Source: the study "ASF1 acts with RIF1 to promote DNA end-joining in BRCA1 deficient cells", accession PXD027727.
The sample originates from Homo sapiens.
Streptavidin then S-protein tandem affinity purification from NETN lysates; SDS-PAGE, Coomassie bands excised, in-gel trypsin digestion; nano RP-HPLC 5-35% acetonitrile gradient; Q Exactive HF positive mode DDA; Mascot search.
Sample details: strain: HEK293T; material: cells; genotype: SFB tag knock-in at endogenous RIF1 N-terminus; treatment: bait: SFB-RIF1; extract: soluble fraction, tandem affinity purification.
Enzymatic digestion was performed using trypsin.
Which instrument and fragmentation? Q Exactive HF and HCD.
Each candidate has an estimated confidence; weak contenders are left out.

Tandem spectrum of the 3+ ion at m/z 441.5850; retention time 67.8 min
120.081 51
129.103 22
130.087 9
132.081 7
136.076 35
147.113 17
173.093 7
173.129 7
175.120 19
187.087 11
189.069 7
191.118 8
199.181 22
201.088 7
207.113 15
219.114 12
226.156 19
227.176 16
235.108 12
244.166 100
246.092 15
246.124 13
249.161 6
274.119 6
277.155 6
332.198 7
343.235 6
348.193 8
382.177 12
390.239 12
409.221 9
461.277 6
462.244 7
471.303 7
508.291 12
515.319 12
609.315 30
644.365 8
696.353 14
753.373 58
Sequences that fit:
1) LLYAFAEATVPK | very high, 99%
Molecular formula: C64H99N13O17
Matched intensity: 65%
Bond coverage: 8 of 11
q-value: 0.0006
From protein: Propionyl-CoA carboxylase beta chain, mitochondrial (PCCB, P05166)
Location: 415-426
Precursor neutral mass: 1321.733 Da
Residues whose order the peaks leave open: F5-A6, A8-T9
Identified fragments:
120.081 51 imm(F)
129.103 22 y_1-H2O
130.087 9 y_1-NH3
132.081 7 ?
136.076 35 imm(Y)
147.113 17 y_1
173.093 7 int AT
173.129 7 ?
175.120 19 ?
187.087 11 ?
189.069 7 ?
191.118 8 int AF-CO
199.181 22 a_2
201.088 7 int AE
207.113 15 int YA-CO
219.114 12 int AF
226.156 19 y_2-H2O
227.176 16 b_2
235.108 12 int YA
244.166 100 y_2
246.092 15 ?
246.124 13 ?
249.161 6 y_5-H2O²⁺
274.119 6 ?
277.155 6 int LY
332.198 7 ?
343.235 6 y_3
348.193 8 int LYA
382.177 12 int YAF
390.239 12 b_3
409.221 9 ?
461.277 6 b_4
462.244 7 ?
471.303 7 ?
508.291 12 ?
515.319 12 y_5
609.315 30 ?
644.365 8 y_6
696.353 14 ?
753.373 58 ?